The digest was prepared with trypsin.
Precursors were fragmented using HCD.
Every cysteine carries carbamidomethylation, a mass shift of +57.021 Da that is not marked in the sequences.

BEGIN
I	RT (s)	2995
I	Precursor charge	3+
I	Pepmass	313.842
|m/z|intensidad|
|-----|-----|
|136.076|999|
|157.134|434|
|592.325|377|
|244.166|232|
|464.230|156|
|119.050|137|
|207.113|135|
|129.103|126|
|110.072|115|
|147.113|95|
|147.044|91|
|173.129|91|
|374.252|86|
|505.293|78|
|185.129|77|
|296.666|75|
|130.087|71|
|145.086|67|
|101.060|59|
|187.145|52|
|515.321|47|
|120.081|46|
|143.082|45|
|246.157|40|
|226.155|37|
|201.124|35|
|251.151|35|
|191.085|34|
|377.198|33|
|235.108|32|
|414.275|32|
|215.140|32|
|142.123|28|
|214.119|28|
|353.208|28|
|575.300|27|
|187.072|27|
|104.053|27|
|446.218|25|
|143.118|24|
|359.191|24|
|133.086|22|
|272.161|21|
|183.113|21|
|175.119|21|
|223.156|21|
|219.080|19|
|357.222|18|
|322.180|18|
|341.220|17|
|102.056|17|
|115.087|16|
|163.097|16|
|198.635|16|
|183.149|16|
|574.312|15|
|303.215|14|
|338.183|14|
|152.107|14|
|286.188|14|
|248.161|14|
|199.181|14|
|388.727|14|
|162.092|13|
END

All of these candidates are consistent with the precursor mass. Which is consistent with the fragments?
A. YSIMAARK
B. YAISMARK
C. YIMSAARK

The answer is B, YAISMARK. For the b and y ions, the match counts are 4 for A, 9 for B and 4 for C.

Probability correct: 99%
Fragment ions:
ion	m/z
y1	147.113
y2	303.215
y3	374.252
y4	505.293
y5	592.325
y5^2	296.666
y6^2	353.208
y7^2	388.727
b2	235.108
y1-H2O	129.103
y1-NH3	130.087
y2-NH3	286.188
y3-NH3	357.222
y5-H2O	574.312
y5-NH3	575.300
a2	207.113
internal AI-CO	157.134
internal IS-CO	173.129
internal IS-H2O	183.113
internal AI	185.129
internal SM-CO	191.085
internal IS	201.124
internal SM	219.080
internal AIS	272.161
internal SMAR	446.218
Imm-M	104.053
Imm-Y	136.076